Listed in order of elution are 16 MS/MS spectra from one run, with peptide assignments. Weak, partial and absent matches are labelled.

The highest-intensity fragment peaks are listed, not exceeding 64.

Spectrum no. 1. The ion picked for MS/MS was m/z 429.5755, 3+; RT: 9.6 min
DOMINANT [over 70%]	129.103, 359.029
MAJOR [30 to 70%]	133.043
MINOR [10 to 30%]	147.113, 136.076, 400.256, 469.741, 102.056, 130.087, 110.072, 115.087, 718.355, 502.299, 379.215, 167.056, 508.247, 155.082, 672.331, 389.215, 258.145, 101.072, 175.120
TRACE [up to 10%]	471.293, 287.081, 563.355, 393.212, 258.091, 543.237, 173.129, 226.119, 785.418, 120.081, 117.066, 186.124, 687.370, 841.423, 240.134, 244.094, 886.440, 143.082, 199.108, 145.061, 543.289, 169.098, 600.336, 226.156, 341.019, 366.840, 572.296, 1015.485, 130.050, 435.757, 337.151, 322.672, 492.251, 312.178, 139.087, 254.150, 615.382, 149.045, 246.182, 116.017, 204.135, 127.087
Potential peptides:
  RKEEELLNQK: fairly confident, 90%
Calculated mass: 1285.6990 Da
Explained peaks: 147.113 y1+, 389.215 y3+, 502.299 y4+, 615.382 y5+, 543.289 b4+, 672.331 b5+, 785.418 b6+, 393.212 b6++, 129.103 y1-H2O+, 130.087 y1-NH3+, 258.145 y2-NH3+, 101.072 Imm-Q, 102.056 Imm-E

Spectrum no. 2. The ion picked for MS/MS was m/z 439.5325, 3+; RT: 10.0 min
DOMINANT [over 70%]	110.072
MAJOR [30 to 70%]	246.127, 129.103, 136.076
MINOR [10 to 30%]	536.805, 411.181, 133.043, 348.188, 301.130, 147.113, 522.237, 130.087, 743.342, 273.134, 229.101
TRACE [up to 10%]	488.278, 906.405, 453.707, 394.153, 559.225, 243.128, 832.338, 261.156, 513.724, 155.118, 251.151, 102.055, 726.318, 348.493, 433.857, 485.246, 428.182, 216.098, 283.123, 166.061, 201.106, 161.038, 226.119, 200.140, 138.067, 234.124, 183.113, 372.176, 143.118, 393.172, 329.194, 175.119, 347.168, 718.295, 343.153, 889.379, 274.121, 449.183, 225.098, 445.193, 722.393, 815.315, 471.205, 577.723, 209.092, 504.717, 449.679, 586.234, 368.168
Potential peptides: unidentified

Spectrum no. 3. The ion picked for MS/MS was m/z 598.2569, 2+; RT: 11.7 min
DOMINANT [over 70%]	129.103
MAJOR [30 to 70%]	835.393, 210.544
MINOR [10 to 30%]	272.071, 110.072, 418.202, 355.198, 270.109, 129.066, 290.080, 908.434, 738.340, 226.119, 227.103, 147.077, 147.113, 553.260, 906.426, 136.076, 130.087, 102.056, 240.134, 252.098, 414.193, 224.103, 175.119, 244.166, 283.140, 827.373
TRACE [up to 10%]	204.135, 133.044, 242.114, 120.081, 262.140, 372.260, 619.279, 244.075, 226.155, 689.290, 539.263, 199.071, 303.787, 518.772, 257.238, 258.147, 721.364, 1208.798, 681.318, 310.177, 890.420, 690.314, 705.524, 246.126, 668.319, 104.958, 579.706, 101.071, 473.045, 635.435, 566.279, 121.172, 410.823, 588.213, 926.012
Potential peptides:
  EC(cam)APGQYQDK: confident, 99%
Calculated mass: 1194.4975 Da
Explained peaks: 147.113 y1+, 262.140 y2+, 553.260 y4+, 681.318 y5+, 738.340 y6+, 835.393 y7+, 418.202 y7++, 906.426 y8+, 290.080 b2+, 129.103 y1-H2O+, 130.087 y1-NH3+, 272.071 b2-H2O+, 102.056 a1+, 226.119 internal APG, 283.140 internal PGQ, 689.290 internal PGQYQD, 101.071 Imm-Q, 133.044 Imm-C(cam), 136.076 Imm-Y

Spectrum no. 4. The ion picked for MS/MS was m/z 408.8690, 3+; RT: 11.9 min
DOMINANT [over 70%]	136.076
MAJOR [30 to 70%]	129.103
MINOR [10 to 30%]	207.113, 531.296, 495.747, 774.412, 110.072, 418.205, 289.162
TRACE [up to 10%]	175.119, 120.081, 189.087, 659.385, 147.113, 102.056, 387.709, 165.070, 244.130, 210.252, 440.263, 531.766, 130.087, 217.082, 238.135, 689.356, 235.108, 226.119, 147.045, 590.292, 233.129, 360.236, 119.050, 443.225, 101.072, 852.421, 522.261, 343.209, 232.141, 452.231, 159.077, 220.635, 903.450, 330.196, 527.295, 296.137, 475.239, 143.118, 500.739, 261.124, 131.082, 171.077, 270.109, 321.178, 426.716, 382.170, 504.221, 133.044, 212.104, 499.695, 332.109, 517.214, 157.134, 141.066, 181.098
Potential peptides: unassigned

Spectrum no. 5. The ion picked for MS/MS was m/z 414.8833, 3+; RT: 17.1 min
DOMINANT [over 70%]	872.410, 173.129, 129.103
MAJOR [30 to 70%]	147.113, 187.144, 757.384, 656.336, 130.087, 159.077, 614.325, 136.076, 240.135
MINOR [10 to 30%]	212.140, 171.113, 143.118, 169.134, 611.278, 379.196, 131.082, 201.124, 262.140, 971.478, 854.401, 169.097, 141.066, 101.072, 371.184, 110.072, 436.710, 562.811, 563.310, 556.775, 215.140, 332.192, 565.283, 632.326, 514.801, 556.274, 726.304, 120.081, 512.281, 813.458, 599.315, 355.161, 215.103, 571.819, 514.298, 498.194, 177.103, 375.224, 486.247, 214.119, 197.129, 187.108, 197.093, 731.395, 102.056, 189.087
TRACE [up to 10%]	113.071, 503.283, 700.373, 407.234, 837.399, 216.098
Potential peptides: no reliable match

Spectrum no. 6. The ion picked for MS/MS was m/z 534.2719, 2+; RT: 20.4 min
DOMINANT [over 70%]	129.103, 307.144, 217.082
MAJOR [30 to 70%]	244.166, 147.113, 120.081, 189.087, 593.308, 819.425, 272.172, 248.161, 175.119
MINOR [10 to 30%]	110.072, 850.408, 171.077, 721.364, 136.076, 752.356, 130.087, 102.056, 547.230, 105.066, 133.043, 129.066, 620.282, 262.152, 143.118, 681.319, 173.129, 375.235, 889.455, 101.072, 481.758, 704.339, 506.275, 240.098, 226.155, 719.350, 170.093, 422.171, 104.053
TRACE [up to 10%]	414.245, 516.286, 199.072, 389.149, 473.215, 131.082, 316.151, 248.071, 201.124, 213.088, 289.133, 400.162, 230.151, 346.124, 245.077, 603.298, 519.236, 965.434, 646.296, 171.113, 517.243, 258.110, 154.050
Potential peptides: unassigned
Several fragments fit a peptide of similar m/z: TDEQSMLSR, charge 2, m/z 533.75; its peaks: 175.119 y1+, 217.082 b2+, 262.152 y2+, 346.124 b3+, 375.235 y3+, 506.275 y4+, 593.308 y5+, 721.364 y6+, 850.408 y7+, 965.434 y8+

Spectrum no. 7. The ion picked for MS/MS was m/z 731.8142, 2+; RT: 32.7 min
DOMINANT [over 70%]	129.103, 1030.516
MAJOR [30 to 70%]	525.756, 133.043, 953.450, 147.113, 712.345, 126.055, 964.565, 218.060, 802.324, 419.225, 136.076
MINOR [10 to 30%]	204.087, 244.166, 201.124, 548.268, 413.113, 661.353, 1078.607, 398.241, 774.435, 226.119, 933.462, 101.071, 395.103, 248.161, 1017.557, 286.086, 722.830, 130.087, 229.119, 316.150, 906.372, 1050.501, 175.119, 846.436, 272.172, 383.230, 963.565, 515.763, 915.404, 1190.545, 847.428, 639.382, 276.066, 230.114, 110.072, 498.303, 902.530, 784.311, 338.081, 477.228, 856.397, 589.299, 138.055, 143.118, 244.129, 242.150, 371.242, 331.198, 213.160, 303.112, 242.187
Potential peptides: no confident match

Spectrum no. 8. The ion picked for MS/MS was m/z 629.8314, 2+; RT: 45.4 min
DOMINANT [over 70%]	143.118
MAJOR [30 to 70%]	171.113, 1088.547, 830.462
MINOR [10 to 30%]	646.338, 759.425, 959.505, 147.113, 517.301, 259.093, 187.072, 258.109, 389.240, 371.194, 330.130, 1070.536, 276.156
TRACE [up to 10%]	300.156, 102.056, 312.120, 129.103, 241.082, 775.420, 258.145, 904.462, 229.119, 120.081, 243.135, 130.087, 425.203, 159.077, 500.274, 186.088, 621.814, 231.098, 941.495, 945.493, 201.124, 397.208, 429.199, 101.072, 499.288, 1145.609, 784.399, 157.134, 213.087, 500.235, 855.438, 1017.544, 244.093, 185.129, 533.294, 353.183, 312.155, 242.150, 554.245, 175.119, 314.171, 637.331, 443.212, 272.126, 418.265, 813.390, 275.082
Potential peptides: unidentified

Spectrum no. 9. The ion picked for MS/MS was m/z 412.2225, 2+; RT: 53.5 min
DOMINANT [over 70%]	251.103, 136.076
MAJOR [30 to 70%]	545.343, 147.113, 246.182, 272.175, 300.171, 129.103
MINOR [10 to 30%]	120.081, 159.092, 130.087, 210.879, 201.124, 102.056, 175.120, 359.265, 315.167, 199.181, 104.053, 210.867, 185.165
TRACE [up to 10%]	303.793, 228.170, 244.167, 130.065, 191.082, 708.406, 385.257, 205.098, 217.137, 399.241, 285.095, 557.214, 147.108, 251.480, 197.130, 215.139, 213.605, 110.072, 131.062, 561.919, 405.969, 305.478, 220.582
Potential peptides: no reliable match

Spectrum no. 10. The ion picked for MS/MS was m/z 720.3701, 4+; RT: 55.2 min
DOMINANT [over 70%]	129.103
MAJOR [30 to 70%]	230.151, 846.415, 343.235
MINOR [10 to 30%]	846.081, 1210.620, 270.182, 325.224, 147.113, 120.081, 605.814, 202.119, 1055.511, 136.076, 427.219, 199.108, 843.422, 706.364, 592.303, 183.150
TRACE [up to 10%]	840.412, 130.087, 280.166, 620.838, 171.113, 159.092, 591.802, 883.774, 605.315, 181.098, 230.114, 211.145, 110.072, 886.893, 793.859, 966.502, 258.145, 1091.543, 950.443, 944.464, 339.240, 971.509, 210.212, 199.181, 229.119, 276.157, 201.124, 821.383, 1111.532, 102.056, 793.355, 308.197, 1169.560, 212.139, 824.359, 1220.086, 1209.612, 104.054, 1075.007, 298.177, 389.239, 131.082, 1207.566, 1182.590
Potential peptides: no peptide assigned

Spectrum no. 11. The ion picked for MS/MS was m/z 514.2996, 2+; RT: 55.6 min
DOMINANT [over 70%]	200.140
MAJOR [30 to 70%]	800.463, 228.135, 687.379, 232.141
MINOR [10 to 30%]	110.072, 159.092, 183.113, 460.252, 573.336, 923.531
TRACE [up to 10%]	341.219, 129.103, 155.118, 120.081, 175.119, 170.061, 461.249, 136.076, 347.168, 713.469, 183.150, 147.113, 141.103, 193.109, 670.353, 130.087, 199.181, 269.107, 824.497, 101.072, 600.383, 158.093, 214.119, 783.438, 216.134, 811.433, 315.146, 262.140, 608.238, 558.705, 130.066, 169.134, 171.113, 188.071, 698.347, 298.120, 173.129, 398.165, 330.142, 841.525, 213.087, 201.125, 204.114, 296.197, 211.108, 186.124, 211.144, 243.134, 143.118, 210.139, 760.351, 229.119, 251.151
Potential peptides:
  VQLNIANQK: tentative, 60%
Explained peaks: 147.113 y1+, 460.252 y4+, 573.336 y5+, 687.379 y6+, 800.463 y7+, 228.135 b2+, 341.219 b3+, 129.103 y1-H2O+, 130.087 y1-NH3+, 670.353 y6-NH3+, 783.438 y7-NH3+, 211.108 b2-NH3+, 200.140 a2+, 101.072 Imm-Q

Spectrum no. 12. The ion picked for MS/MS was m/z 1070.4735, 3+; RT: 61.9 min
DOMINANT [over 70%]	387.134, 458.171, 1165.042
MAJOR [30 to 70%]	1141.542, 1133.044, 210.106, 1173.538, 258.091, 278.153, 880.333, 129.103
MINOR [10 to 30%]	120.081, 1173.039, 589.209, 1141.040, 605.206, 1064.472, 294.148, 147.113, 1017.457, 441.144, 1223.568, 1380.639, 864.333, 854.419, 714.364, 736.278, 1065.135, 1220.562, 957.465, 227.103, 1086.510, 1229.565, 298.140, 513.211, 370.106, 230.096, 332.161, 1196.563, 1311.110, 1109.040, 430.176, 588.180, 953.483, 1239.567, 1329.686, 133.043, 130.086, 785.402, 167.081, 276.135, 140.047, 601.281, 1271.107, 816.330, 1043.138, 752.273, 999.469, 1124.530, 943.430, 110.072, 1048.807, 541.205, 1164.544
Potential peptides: unidentified

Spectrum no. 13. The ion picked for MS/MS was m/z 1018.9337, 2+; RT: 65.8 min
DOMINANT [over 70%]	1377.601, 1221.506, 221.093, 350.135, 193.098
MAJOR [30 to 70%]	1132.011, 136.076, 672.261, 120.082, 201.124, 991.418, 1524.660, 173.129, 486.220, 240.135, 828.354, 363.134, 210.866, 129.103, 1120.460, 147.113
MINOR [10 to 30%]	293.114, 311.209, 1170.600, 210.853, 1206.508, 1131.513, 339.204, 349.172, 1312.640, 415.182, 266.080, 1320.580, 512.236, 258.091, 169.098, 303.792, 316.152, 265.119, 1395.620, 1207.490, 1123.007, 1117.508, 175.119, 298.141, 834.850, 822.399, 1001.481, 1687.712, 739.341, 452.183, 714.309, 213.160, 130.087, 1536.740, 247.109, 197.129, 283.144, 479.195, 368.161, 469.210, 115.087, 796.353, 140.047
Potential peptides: unknown

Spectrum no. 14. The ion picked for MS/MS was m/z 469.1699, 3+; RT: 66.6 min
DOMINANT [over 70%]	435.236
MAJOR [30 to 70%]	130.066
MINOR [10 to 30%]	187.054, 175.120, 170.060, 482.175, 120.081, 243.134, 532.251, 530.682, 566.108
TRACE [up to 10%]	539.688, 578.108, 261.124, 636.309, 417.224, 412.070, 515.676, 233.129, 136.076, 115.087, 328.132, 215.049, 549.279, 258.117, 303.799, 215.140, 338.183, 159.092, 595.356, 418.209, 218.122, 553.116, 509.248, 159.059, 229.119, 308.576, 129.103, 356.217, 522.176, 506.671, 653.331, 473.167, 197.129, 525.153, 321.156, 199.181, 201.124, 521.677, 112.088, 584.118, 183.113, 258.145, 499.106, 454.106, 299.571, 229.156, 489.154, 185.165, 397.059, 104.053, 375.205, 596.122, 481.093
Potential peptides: unidentified

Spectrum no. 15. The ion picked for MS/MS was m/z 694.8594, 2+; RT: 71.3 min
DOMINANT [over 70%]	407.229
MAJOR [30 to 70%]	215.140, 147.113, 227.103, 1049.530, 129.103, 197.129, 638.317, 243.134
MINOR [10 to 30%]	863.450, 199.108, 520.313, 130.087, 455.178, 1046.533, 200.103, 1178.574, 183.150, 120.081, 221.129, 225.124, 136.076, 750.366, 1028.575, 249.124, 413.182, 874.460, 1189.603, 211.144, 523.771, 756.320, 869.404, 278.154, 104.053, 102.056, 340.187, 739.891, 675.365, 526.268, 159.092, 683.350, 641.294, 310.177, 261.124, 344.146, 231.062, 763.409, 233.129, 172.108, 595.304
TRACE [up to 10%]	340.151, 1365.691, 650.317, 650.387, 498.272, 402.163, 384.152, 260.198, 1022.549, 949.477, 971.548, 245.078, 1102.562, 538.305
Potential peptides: no peptide assigned

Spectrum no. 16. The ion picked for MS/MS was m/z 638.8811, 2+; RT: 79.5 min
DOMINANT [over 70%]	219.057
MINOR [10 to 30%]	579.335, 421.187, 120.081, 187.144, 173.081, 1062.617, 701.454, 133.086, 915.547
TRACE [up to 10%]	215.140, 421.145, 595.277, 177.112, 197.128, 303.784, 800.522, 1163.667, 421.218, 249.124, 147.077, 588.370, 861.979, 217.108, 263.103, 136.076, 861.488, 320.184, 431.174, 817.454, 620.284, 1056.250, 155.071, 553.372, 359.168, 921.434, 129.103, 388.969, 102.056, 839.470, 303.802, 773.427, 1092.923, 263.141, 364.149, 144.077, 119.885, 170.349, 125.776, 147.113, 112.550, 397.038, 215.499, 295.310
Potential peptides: not identified

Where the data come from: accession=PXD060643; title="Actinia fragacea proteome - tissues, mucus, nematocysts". The sample originates from Actinia fragacea. Cleaved with trypsin. Instrument: Q Exactive HF (fragmentation by HCD).